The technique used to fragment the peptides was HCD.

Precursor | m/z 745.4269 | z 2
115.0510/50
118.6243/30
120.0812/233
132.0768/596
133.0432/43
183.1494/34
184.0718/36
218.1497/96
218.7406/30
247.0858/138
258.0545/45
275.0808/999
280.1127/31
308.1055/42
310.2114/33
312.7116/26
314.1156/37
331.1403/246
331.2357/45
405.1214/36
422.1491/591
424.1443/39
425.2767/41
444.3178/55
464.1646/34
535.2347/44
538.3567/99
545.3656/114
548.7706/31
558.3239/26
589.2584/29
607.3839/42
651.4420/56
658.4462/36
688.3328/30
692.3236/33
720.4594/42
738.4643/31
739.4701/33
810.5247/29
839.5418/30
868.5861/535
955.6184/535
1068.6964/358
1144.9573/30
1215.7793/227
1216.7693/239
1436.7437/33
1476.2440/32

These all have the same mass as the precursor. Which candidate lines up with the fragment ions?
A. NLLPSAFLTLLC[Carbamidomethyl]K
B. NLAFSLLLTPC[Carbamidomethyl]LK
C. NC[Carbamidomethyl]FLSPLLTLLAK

C = NC[Carbamidomethyl]FLSPLLTLLAK.

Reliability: 0.99
Fragment assignments: 120.0812 is immonium F | 133.0432 is immonium C(cam) | 218.1497 is y2 | 247.0858 is a2 | 258.0545 is b2-NH3 | 275.0808 is b2 | 280.1127 is int. C[Carbamidomethyl]F-CO | 308.1055 is int. C[Carbamidomethyl]F | 331.2357 is y3 | 405.1214 is b3-NH3 | 422.1491 is b3 | 425.2767 is int. PLLT | 444.3178 is y4 | 535.2347 is b4 | 538.3567 is int. PLLTL | 545.3656 is y5 | 651.4420 is int. PLLTLL | 658.4462 is y6 | 868.5861 is y8 | 955.6184 is y9 | 1068.6964 is y10 | 1215.7793 is y11